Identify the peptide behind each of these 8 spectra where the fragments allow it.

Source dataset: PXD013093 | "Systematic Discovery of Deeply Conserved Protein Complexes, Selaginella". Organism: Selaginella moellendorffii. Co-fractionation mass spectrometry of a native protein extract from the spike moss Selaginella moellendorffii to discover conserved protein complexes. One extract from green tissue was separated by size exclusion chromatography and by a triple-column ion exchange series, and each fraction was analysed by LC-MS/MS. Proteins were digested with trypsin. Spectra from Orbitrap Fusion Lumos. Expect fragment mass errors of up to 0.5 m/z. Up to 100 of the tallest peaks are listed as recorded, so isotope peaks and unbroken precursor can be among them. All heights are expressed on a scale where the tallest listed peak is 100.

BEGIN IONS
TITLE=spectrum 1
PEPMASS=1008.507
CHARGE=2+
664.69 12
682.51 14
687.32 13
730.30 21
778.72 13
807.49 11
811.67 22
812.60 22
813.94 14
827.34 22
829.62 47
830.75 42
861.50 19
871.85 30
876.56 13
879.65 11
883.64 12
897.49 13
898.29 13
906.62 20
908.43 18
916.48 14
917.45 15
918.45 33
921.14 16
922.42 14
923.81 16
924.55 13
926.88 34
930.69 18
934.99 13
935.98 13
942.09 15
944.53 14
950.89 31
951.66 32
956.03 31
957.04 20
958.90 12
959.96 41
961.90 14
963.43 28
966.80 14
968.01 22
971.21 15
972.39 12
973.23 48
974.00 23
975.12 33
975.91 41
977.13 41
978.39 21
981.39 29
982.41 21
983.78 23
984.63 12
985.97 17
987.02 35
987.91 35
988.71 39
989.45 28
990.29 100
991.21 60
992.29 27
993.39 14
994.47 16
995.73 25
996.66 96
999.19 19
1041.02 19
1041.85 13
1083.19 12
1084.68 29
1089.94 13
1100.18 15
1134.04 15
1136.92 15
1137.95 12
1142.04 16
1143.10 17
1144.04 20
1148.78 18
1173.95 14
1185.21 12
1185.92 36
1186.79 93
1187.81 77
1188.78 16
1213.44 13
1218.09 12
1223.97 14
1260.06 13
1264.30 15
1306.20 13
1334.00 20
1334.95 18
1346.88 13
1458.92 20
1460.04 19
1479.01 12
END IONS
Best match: no confident match

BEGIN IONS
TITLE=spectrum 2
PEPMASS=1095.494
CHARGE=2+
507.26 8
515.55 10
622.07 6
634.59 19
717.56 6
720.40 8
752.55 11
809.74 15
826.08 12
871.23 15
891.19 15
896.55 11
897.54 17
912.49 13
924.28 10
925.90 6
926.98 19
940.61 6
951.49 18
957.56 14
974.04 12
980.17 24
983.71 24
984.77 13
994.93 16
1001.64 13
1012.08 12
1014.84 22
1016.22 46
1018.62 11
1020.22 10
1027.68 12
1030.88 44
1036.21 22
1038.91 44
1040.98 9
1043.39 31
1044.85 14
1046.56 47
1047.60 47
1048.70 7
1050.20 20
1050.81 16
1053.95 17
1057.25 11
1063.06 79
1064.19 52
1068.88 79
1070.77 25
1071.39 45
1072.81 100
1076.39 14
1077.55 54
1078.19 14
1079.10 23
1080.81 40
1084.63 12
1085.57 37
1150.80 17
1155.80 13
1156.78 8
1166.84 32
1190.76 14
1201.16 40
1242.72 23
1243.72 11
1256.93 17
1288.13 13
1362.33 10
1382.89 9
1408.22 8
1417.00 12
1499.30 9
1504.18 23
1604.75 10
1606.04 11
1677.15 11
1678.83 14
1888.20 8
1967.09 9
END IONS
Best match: VTEANATSSSSATSSGSTSSSQR
Conf.: 90%
Explained intensity: 5%
Bonds covered: 4 of 22
Fragment matches: 622.07 [y13 2+]; 752.55 [y7 or y16 2+]; 896.55 [y9]; 1084.63 [y11]; 1242.72 [y13]; 1243.72 [y13 iso1]; 1604.75 [y17]

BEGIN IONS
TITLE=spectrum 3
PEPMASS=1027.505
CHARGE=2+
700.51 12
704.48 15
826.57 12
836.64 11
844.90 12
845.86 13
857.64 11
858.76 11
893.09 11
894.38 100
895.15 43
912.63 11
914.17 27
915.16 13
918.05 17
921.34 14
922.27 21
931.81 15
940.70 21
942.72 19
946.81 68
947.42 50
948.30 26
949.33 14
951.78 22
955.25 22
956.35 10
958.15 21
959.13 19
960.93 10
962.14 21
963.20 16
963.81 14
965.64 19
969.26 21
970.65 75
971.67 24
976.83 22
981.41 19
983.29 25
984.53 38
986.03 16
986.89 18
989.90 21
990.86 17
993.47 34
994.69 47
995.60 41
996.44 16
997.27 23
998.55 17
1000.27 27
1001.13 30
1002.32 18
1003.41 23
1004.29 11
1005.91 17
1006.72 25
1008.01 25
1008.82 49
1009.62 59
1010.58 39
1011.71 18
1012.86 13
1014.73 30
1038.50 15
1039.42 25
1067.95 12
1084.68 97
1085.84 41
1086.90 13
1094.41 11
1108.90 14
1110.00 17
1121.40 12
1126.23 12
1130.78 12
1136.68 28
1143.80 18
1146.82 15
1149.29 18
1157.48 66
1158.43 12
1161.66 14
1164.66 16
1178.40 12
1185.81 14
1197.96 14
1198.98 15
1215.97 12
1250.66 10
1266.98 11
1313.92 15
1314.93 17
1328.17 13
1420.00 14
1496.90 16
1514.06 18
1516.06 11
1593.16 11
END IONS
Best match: RNGGGVEEDRVVEGEAAGPR
Conf.: 45%
Fragment matches: 984.53 [y10]; 1250.66 [b12-H2O]

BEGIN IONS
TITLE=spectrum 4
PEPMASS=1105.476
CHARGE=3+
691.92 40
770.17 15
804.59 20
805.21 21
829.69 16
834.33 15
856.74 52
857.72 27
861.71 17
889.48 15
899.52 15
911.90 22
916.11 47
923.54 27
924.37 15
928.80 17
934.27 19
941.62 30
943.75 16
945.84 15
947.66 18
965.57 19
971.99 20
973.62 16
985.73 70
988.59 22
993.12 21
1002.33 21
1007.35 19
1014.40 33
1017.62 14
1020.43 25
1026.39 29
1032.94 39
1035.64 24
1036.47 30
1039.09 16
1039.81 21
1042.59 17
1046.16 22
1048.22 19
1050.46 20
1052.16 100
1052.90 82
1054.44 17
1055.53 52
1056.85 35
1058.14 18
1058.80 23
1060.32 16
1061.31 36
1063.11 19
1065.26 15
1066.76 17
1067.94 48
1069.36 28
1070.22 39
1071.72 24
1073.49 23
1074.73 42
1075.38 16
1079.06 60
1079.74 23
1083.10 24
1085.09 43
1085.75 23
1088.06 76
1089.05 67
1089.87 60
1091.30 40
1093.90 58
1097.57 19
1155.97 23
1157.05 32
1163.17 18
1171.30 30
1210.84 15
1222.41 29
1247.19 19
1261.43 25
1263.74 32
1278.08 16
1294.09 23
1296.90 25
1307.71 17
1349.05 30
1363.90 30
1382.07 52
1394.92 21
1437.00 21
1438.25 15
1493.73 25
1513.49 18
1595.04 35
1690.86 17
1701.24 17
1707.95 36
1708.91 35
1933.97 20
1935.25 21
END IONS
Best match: none found

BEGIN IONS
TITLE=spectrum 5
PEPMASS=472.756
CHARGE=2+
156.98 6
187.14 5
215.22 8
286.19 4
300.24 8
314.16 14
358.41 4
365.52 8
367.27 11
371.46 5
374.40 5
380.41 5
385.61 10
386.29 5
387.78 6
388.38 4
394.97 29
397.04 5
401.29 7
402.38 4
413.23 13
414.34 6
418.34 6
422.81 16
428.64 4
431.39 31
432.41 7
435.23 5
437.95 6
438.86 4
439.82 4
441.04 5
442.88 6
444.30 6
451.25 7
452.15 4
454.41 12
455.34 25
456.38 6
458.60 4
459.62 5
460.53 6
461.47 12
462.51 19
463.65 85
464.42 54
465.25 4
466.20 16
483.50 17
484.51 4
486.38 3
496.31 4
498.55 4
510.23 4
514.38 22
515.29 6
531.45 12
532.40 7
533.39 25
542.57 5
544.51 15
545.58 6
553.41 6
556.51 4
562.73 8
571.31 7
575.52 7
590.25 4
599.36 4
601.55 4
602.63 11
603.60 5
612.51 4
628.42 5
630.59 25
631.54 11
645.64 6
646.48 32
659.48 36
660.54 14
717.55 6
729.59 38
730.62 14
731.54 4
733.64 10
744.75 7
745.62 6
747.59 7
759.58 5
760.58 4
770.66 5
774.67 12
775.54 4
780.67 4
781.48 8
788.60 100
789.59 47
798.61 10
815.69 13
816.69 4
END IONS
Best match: VADVENVAK
Conf.: 80%
Fragment matches: 286.19 [b3]; 300.24 [y3-NH3]; 367.27 [b4-H2O]; 431.39 [y4]; 432.41 [y4 iso1]; 463.65 [parent-H2O 2+]; 496.31 [b5-H2O]; 514.38 [b5]; 515.29 [b5 iso1]; 628.42 [b6]; 659.48 [y6]; 660.54 [y6 iso1]; 774.67 [y7]; 775.54 [y7 iso1]; 781.48 [b8-NH3]; 798.61 [b8]

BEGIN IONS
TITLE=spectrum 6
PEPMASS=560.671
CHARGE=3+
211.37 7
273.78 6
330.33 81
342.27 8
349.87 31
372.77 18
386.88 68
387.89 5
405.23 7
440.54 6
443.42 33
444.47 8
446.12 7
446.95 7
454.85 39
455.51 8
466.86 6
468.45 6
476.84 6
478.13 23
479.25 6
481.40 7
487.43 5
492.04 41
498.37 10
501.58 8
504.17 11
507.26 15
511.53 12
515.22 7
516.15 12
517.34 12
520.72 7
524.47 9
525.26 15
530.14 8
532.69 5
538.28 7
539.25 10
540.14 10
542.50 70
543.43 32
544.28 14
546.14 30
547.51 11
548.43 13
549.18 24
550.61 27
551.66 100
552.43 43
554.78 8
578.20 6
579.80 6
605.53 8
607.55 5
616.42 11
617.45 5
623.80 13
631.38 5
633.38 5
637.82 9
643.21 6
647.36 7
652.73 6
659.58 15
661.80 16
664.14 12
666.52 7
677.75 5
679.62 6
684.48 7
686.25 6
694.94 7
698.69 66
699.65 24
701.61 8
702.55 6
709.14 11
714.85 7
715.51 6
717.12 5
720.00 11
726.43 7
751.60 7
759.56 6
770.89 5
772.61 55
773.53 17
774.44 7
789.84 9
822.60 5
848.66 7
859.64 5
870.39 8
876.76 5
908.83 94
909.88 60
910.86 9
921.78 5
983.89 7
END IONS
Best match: HASLHLLPLPAIELR
Conf.: 30%
Fragment matches: 330.33 [b6 2+]; 349.87 [y6 2+]; 386.88 [b7 2+]; 454.85 [y8 2+]; 492.04 [b9 2+]; 511.53 [y9 2+]; 623.80 [b12-H2O 2+]; 659.58 [b6]; 698.69 [y6]; 699.65 [y6 iso1]; 908.83 [y8]; 909.88 [y8 iso1]

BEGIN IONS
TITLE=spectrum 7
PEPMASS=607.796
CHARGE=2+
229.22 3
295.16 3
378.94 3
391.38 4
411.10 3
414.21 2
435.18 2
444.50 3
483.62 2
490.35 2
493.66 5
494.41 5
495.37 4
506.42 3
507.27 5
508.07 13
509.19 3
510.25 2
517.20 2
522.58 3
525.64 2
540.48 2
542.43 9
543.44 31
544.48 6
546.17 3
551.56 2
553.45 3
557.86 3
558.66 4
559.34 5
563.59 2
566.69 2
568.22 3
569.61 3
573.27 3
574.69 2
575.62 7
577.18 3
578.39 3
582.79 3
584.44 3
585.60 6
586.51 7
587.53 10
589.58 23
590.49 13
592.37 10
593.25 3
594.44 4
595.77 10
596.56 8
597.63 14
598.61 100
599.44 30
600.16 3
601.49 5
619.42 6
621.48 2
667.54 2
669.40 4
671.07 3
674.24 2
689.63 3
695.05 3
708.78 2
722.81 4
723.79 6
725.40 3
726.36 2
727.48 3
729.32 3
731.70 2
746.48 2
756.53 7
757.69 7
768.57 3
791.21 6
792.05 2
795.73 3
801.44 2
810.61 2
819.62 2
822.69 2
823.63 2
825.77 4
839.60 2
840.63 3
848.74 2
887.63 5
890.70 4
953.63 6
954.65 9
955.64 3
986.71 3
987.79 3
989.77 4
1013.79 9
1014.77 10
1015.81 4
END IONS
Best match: VEVMHEVSER
Conf.: 75%
Fragment matches: 229.22 [b2]; 391.38 [y3]; 490.35 [y4]; 598.61 [parent-H2O 2+]; 619.42 [y5]; 725.40 [b6]; 756.53 [y6]

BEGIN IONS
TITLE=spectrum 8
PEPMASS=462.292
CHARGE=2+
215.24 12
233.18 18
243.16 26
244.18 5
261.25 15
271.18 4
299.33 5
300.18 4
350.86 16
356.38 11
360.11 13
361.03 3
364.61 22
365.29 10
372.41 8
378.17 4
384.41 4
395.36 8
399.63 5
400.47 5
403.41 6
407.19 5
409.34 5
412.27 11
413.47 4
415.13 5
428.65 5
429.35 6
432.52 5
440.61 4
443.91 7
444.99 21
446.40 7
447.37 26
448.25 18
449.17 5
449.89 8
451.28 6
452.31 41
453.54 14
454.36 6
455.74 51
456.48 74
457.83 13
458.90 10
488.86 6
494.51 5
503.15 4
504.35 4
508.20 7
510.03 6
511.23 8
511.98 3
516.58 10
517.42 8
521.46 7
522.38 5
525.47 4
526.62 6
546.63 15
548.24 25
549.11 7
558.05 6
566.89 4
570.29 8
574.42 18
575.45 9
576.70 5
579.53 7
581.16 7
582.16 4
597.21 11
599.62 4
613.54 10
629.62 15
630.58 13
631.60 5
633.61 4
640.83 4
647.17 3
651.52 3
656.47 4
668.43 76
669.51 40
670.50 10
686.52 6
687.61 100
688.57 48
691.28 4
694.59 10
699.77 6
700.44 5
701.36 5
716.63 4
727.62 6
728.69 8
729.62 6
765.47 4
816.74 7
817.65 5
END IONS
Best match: unknown